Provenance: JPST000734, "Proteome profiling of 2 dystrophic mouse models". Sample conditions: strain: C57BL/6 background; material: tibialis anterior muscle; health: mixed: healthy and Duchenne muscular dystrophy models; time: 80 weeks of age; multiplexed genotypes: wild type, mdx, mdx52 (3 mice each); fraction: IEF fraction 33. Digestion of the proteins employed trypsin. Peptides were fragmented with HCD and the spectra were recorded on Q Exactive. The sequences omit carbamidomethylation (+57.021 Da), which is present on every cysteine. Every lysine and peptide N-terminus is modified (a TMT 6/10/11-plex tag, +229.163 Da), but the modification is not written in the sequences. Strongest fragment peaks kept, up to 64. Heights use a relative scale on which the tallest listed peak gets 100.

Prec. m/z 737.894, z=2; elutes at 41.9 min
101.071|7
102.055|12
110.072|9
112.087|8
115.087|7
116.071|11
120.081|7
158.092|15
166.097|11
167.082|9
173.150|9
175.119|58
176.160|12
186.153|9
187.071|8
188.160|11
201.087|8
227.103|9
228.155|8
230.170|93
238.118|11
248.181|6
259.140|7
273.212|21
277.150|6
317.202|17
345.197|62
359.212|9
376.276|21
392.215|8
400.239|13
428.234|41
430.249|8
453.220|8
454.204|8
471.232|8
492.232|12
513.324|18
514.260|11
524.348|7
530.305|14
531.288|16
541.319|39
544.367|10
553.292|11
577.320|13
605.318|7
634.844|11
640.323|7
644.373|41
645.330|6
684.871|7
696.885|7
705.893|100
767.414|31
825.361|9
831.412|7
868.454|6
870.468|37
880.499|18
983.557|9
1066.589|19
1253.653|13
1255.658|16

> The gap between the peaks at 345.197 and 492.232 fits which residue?
The match is methionine (M) with oxidation: gap 147.035, residue mass 147.035.

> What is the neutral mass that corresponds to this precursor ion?
Multiplying (m/z − 1.00728) by 2 gives a neutral mass of 1473.773 Da.

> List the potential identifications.
DM(ox)LPELPSATR, probability 0.99

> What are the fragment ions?
705.893 = parent-64^2+ | 230.170 = whole tag | 345.197 = b(1) | 175.119 = y(1) | 644.373 = y(6) | 428.234 = b(2)-64 | 541.319 = b(3)-64 | 870.468 = y(8) | 767.414 = b(5)-64 | 1066.589 = y(10)-64 | 880.499 = b(6)-64 | 317.202 = a(1) | 531.288 = y(5) | 158.092 = y(1)-17 | 577.320 = a(3) | 492.232 = b(2) | 102.055 = immonium E | 514.260 = y(5)-17 | 983.557 = y(9) | 112.087 = immonium R-17 | 831.412 = b(5) | 605.318 = b(3) | 259.140 = y(2)-17

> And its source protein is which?
Glutamyl-tRNA(Gln) amidotransferase subunit B, mitochondrial (Gatb, Q99JT1), residues 371 to 381.